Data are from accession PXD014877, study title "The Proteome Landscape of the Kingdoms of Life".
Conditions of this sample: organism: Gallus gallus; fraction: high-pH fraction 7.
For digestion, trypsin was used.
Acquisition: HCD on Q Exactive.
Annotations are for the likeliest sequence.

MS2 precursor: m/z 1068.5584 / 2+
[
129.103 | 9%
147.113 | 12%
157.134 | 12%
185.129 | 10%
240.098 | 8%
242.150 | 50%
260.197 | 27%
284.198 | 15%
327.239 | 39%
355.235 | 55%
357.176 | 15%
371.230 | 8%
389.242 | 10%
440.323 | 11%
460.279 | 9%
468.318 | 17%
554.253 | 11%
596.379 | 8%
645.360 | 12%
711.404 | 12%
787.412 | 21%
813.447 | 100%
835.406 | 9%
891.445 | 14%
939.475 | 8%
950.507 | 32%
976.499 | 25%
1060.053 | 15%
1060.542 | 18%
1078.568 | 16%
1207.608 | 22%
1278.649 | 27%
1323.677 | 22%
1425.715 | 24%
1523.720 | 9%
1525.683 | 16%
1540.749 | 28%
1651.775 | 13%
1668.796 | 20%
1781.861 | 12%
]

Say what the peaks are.
y1 +K (147.113) | y2 +I (260.197) | y3 +E (389.242) | y4 +A (460.279) | y6 +NA (645.360) | y8 +PA (813.447) | y9 +H (950.507) | y10 +Q (1078.568) | y11 +E (1207.608) | y12 +A (1278.649) | y13 +F (1425.715) | y14 +D (1540.749) | y15 +Q (1668.796) | y16^2 +L (891.445) | y18^2 +GL (976.499) | b2 +AI (185.129) | b3 +G (242.150) | b4 +L (355.235) | b5 +L (468.318) | b6 +Q (596.379) | b7 +D (711.404) | b12 (1323.677) | y1-H2O (129.103) | y3-H2O (371.230) | y14-NH3 (1523.720) | y15-NH3 (1651.775) | y17-NH3^2 (939.475) | a2 (157.134) | a4 (327.239) | a5 (440.323) | prec-NH3^2 (1060.053) | internal-IGL (284.198) | internal-LQD (357.176)

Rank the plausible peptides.
AIGLLQDFAEQHPANAAEIK
Conf.: very high

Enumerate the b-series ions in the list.
b2, b3, b4, b5, b6, b7 and b12.

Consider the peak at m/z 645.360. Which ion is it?
m/z 645.360 is y6: the last 6 residues (NAAEIK), charge 1+.

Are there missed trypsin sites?
It has none.

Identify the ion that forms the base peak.
The peak at m/z 813.447 is y8: the last 8 residues (PANAAEIK), charge 1+.